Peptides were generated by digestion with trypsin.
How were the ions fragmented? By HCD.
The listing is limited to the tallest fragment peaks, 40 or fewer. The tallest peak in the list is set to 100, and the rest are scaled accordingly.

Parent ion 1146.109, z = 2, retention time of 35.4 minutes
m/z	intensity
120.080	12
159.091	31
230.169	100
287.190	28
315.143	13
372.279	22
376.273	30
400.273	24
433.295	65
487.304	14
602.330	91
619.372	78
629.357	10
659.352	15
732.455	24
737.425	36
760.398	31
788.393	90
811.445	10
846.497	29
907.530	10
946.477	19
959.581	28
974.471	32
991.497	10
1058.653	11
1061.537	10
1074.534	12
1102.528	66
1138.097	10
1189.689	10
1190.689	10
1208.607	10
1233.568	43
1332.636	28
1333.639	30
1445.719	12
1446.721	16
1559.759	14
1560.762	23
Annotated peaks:
ion	m/z
cleaved tag	230.169
b4	602.330
b6	788.393
y3	619.372
b8	1102.528
y2	433.295
b9	1233.568
b7	974.471
Imm-W	159.091
a6	760.398
b10 isotope	1333.639
y1	376.273
y5	846.497
y6	959.581
b10	1332.636
b1	287.190
b2	400.273
y4	732.455
b12 isotope	1560.762
a2	372.279
y14++	946.477
b11 isotope	1446.721
b5	659.352
b3	487.304
b12	1559.759
int WQ	315.143
a8	1074.534
b11	1445.719
y7	1058.653
y8 isotope	1190.689
y8	1189.689
Peptide: [+229.1629]-GLSDGEWQMVLNIWGK[+229.1629] (confidence 99%)
Cleavages seen: 15 of 15